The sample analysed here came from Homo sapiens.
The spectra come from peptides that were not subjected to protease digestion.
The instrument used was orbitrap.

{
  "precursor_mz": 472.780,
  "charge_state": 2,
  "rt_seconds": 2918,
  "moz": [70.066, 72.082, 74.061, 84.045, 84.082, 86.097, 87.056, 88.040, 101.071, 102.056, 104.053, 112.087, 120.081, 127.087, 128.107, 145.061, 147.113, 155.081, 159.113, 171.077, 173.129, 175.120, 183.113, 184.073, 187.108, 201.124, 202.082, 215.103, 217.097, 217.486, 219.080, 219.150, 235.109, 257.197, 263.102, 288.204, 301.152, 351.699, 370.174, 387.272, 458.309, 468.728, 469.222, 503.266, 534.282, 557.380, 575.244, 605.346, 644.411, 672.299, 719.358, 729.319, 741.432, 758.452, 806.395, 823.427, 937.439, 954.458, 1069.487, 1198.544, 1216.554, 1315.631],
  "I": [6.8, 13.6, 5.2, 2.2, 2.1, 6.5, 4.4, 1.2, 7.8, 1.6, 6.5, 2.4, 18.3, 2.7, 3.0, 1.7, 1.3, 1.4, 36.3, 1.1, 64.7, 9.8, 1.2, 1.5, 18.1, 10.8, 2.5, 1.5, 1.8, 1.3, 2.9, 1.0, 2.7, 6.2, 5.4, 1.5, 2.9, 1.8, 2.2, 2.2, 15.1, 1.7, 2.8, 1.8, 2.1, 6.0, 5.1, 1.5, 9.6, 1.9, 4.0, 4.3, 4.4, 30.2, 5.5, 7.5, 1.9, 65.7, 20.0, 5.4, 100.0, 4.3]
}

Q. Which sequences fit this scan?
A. SVNSVAVLR [confident]

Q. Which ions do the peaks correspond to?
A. 72.08 = imm V, 86.10 = imm L/I, 87.06 = imm N, 112.09 = imm R-NH3, 159.11 = a(2), 175.12 = y(1), 187.11 = b(2), 288.20 = y(2), 301.15 = b(3), 370.17 = b(4)-H2O, 387.27 = y(3), 458.31 = y(4), 557.38 = y(5), 644.41 = y(6), 741.43 = y(7)-NH3, 758.45 = y(7)
Looks chimeric with: TVFDMSGQGRYR, charge 3, m/z 472.89; its peaks: 201.12 = b(2), 954.46 = y(8), 1069.49 = y(9), 1216.55 = y(10), 1315.63 = y(11)